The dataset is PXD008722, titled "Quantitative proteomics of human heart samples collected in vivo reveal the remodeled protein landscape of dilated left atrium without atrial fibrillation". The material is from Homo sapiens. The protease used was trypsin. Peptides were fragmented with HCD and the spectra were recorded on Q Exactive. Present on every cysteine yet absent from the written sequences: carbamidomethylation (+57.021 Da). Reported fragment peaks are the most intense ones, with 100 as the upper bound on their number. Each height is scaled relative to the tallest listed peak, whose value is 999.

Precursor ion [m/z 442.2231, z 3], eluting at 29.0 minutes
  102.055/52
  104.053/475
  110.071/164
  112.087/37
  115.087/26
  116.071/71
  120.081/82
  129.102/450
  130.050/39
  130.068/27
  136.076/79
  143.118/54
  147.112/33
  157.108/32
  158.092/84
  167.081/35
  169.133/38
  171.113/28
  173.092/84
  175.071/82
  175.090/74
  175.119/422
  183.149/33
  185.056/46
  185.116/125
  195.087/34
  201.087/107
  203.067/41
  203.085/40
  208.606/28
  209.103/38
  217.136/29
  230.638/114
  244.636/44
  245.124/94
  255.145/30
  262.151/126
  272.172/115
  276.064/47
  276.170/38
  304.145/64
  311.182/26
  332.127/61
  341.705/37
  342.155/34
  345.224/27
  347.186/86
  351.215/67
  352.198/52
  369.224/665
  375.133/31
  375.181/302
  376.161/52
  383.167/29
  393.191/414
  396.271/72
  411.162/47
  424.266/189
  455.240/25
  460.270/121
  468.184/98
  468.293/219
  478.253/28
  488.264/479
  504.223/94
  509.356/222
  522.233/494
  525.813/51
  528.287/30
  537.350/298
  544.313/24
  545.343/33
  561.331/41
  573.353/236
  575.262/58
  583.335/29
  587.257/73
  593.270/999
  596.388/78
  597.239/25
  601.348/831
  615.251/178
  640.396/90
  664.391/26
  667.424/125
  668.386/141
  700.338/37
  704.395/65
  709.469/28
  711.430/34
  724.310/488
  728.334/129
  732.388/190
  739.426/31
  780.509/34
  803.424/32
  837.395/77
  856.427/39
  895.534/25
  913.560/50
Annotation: {"175.119": "y1", "262.151": "y2", "393.191": "y3", "522.233": "y4", "593.270": "y5", "724.310": "y6", "837.395": "y7", "304.145": "b2", "375.181": "b3", "488.264": "b4", "244.636": "b4++", "601.348": "b5", "732.388": "b6", "803.424": "b7", "157.108": "y1-H2O", "158.092": "y1-NH3", "245.124": "y2-NH3", "376.161": "y3-NH3", "504.223": "y4-H2O", "575.262": "y5-H2O", "311.182": "b3-CH4SO", "424.266": "b4-CH4SO", "537.350": "b5-CH4SO", "583.335": "b5-H2O", "668.386": "b6-CH4SO", "739.426": "b7-CH4SO", "347.186": "a3", "460.270": "a4", "573.353": "a5", "704.395": "a6", "173.092": "int. AE-CO", "175.090": "int. MA-CO", "201.087": "int. AE", "203.085": "int. MA", "332.127": "int. MAE", "102.055": "imm E", "104.053": "imm M", "112.087": "imm R-NH3"}
Assignment: RM[Oxidation]ALLMAEMSR
How sure: firm, 99%
Mods: oxidation on M2
Molecular formula: C53H97N17O16S3
Calculated monoisotopic mass: 1323.6461 Da
Matched intensity: 61%
Taxon: Homo sapiens
Observed mass: 1323.647 Da
Apparently also in the isolation window: DSAHGFLKVPPR/3 at m/z 441.91, with b2 203.067, y2 272.172, y3 369.224, b4 411.162, b5 468.184, y4 468.293, y5 596.388, b6 615.251, y6 709.469, b7 728.334, b8 856.427, y8 913.560